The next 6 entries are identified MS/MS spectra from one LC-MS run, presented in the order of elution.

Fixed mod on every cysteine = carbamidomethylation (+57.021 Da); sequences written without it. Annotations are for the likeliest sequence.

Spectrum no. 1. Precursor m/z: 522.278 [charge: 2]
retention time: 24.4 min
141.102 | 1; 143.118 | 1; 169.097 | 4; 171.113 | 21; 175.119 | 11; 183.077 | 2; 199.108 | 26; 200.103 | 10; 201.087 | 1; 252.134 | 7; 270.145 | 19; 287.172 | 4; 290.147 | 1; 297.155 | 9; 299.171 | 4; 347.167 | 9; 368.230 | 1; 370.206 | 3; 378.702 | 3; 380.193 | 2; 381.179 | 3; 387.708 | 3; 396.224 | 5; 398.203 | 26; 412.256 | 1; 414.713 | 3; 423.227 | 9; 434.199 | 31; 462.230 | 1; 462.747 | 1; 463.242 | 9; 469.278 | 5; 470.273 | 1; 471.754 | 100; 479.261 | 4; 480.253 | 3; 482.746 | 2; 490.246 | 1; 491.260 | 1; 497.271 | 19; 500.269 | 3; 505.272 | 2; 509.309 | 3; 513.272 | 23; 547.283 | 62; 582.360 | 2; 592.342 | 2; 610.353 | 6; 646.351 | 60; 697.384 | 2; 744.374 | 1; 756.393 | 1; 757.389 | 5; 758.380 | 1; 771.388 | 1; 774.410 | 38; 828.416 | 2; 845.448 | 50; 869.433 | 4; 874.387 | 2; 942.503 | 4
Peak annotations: internal PA-CO at 141.102 | internal PA at 169.097 | a2 at 171.113 | y1 at 175.119 | b2 at 199.108 | internal AQ at 200.103 | b3-H2O at 252.134 | b3 at 270.145 | y2 at 290.147 | internal PAQ at 297.155 | internal AQV at 299.171 | y3 at 347.167 | a4 at 370.206 | y7-H2O++ at 378.702 | b4-H2O at 380.193 | b4-NH3 at 381.179 | y7++ at 387.708 | internal PAQV at 396.224 | b4 at 398.203 | internal AQVL at 412.256 | y8-NH3++ at 414.713 | y8++ at 423.227 | y4 at 434.199 | y9-H2O++ at 462.747 | y9-NH3++ at 463.242 | a5 at 469.278 | y9++ at 471.754 | b5-H2O at 479.261 | b5 at 497.271 | internal PAQVL at 509.309 | precursor-H2O++ at 513.272 | y5 at 547.283 | a6 at 582.360 | b6-H2O at 592.342 | b6 at 610.353 | y6 at 646.351 | b7 at 697.384 | y7-H2O at 756.393 | y7-NH3 at 757.389 | y7 at 774.410 | y8-NH3 at 828.416 | y8 at 845.448 | b9 at 869.433 | y9 at 942.503
Ranked matches:
1) TPAQVLSGDR: 0.99
Cleavages seen: 9 of 9

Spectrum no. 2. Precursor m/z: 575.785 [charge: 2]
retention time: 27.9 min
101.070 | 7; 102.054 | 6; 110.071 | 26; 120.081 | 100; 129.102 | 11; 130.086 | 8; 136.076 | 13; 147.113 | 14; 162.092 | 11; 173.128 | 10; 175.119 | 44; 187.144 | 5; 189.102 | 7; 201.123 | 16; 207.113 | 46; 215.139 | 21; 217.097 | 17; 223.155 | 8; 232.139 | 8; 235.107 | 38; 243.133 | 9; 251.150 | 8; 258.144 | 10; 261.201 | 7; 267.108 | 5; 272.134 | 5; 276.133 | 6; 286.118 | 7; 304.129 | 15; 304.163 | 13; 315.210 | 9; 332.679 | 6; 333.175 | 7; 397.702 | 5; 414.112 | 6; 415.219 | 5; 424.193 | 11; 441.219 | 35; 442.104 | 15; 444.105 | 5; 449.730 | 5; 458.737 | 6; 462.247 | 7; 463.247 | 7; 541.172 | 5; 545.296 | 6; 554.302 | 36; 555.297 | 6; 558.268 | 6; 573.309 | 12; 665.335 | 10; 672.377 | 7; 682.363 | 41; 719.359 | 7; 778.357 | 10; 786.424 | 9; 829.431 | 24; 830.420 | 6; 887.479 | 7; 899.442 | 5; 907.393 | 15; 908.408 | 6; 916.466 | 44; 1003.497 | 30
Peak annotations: imm(Q) at 101.070 | imm(E) at 102.054 | imm(H) at 110.071 | imm(F) at 120.081 | y1 at 175.119 | a2 at 207.113 | b2-H2O at 217.097 | internal IH-CO at 223.155 | b2 at 235.107 | internal IH at 251.150 | internal HE at 267.108 | internal FQ at 276.133 | b3-H2O at 304.129 | y2 at 304.163 | y5-H2O++ at 332.679 | y5-NH3++ at 333.175 | y6++ at 415.219 | y3-NH3 at 424.193 | y3 at 441.219 | y7-H2O++ at 449.730 | y7++ at 458.737 | y4 at 554.302 | y5-NH3 at 665.335 | y5 at 682.363 | y6 at 829.431 | y7-NH3 at 899.442 | y7 at 916.466 | y8 at 1003.497
Ranked matches:
1) FSSFQIHER: 0.99
Cleavages seen: 8 of 8

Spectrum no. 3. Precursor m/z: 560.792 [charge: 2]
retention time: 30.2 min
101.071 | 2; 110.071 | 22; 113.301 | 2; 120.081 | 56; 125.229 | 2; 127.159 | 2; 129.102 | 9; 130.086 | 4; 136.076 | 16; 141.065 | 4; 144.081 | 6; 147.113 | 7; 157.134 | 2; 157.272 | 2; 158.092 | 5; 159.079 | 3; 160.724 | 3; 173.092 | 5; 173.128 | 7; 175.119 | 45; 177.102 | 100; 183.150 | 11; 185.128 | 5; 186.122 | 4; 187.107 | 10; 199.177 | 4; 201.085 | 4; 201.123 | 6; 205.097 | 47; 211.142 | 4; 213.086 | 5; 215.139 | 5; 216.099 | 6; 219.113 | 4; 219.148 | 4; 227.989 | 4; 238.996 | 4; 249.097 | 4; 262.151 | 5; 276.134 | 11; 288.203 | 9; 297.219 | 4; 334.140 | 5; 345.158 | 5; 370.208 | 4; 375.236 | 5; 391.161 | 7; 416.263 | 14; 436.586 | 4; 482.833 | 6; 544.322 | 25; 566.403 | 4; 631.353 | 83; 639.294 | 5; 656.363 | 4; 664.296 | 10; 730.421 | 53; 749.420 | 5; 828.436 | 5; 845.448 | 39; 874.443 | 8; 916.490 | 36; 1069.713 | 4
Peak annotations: imm(Q) at 101.071 | imm(F) at 120.081 | y1-NH3 at 158.092 | y1 at 175.119 | a2 at 177.102 | internal VS at 187.107 | b2 at 205.097 | internal SQ at 216.099 | internal FA at 219.113 | b3 at 276.134 | y2 at 288.203 | internal FAD at 334.140 | internal QQI at 370.208 | b4 at 391.161 | y3 at 416.263 | y4 at 544.322 | y5 at 631.353 | y6 at 730.421 | y7 at 845.448 | y8 at 916.490
Ranked matches:
1) GFADVSQQIR: 0.99
Cleavages seen: 8 of 9

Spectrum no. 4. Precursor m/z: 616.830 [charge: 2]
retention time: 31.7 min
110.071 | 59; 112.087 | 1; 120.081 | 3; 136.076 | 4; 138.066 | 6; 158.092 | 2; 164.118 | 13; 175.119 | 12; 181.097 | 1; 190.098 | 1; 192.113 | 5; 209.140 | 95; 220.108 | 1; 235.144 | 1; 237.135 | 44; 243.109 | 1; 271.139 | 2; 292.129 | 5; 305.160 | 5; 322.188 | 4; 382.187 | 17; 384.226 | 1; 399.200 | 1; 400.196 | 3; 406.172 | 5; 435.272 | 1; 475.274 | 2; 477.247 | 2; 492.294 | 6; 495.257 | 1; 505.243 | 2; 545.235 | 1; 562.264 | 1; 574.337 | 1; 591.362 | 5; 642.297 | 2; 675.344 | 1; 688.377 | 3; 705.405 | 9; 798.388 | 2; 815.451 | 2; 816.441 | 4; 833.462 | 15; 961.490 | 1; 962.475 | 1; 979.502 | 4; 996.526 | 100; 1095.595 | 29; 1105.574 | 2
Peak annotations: imm(H) at 110.071 | imm(R-NH3) at 112.087 | imm(F) at 120.081 | imm(Y) at 136.076 | y1-NH3 at 158.092 | y1 at 175.119 | a2 at 209.140 | b2 at 237.135 | internal QN at 243.109 | internal NVG at 271.139 | internal YQ at 292.129 | y2-NH3 at 305.160 | y2 at 322.188 | b3-H2O at 382.187 | internal NVGI at 384.226 | internal QNVG at 399.200 | b3 at 400.196 | internal YQN at 406.172 | y3 at 435.272 | y4 at 492.294 | internal VYQN at 505.243 | y5-NH3 at 574.337 | y5 at 591.362 | b5 at 642.297 | y6-NH3 at 688.377 | y6 at 705.405 | b7 at 798.388 | y7-NH3 at 816.441 | y7 at 833.462 | y8-NH3 at 979.502 | y8 at 996.526 | y9 at 1095.595
Ranked matches:
1) HVYQNVGIFR: 0.99
Cleavages seen: 9 of 9

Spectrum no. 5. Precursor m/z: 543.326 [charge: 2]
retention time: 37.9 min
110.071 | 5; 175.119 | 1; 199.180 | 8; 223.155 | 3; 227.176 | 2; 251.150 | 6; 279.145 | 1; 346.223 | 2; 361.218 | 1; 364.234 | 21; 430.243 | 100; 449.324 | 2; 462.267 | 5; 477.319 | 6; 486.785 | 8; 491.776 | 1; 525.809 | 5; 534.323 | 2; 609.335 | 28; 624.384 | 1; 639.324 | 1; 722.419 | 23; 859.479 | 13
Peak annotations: imm(H) at 110.071 | y1 at 175.119 | a2 at 199.180 | internal IH-CO at 223.155 | b2 at 227.176 | internal IH at 251.150 | b3-H2O at 346.223 | y3 at 361.218 | b3 at 364.234 | y7++ at 430.243 | a4 at 449.324 | y4 at 462.267 | b4 at 477.319 | y8++ at 486.785 | precursor-H2O++ at 534.323 | y5 at 609.335 | b5 at 624.384 | y6 at 722.419 | y7 at 859.479
Ranked matches:
1) LIHIFTVSR: 0.99
Cleavages seen: 7 of 8

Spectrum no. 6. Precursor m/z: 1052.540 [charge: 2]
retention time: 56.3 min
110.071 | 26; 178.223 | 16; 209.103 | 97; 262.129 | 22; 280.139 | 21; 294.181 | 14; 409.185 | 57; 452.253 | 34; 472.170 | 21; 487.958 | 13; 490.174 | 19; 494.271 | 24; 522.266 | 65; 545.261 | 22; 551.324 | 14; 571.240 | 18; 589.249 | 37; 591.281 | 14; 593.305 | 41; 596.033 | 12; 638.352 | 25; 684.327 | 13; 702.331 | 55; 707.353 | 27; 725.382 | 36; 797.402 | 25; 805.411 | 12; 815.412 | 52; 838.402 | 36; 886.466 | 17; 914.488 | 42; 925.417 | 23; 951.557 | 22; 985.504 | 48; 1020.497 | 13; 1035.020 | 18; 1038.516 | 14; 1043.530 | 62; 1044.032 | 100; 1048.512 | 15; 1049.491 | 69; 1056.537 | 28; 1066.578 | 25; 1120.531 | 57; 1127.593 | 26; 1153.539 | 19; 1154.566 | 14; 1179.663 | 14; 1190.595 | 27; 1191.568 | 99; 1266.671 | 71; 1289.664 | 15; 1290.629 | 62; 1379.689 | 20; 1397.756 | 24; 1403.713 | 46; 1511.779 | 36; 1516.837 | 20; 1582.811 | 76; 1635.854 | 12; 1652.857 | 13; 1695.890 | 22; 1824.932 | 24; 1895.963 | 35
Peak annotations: imm(H) at 110.071 | b2 at 209.103 | b3-H2O at 262.129 | b3 at 280.139 | y2 at 294.181 | b4 at 409.185 | y4 at 452.253 | a5 at 494.271 | b5 at 522.266 | y5 at 551.324 | b6 at 593.305 | y6 at 638.352 | b7 at 707.353 | y7 at 725.382 | b8 at 838.402 | b9 at 925.417 | y9 at 951.557 | b10-H2O at 1020.497 | b10 at 1038.516 | precursor-H2O++ at 1043.530 | precursor-NH3++ at 1044.032 | y10 at 1066.578 | b11 at 1153.539 | y11 at 1179.663 | y12 at 1266.671 | b13 at 1379.689 | y13 at 1397.756 | y14 at 1511.779 | y15 at 1582.811 | b16 at 1652.857 | y16 at 1695.890 | y17 at 1824.932 | y18 at 1895.963
Ranked matches:
1) HAAEIANMSLDILSSVGTFK: 0.99
Cleavages seen: 15 of 19

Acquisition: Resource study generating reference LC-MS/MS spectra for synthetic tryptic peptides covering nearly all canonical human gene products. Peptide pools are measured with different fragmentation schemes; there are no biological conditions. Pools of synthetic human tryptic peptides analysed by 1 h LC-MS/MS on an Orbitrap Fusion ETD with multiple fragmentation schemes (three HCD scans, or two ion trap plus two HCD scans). The peptide ions were fragmented by HCD. Origin: chemical peptide synthesis.